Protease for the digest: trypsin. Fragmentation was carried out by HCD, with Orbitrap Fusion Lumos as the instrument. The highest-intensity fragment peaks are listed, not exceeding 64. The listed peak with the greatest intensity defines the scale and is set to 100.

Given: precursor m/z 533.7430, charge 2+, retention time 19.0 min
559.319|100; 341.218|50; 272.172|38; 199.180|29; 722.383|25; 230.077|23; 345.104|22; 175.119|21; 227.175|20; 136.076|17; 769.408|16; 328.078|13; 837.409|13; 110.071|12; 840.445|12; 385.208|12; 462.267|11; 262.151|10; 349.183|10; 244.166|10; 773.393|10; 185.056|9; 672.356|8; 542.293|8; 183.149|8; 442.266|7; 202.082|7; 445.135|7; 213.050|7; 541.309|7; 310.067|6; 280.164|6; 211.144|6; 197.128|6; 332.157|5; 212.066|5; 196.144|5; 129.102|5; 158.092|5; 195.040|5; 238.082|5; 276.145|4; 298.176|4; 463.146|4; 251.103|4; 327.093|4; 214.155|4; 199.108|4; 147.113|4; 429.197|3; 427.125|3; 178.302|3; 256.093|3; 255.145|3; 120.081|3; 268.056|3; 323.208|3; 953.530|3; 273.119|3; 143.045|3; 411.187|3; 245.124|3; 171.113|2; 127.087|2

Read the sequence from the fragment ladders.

The precursor m/z of 533.7430 at charge 2+ translates to a neutral mass of 1065.471 Da.

The y series goes from the C-terminus, and its starting value is water plus a proton (19.018):
y1 175.119: +156.101 = R
y2 262.151: +87.032 = S
y3 349.183: +87.032 = S
y4 462.267: +113.084 = L/I
y5 559.319: +97.052 = P
y6 722.383: +163.064 = Y
y7 837.409: +115.026 = D
Going from the last y ion to the whole peptide (MH+): 229.07 = perhaps D + N (order unknown)

In the b series, reading runs from the N-terminus and begins at a proton (1.007):
b2 230.077: +229.070 = perhaps D + N (order unknown)
b3 345.104: +115.027 = D

What the steps support is <gap 229.070>DYPLSSR; they leave the rest open. Leu and Ile weigh the same, so both are written L.

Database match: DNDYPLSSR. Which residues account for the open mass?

229.070: DN, 229.070 by calculation
The peptide's calculated mass is 1065.473 Da.

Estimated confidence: 99%
Peak annotations: 136.076 imm Y; 158.092 y1-NH3; 175.119 y1; 183.149 int(PL-CO); 202.082 a2; 211.144 int(PL); 212.066 b2-H2O; 213.050 b2-NH3; 230.077 b2; 245.124 y2-NH3; 262.151 y2; 280.164 y5++; 298.176 int(PLS); 327.093 b3-H2O; 328.078 b3-NH3; 332.157 y3-NH3; 345.104 b3; 349.183 y3; 385.208 int(PLSS); 462.267 y4; 541.309 y5-H2O; 542.293 y5-NH3; 559.319 y5; 722.383 y6; 837.409 y7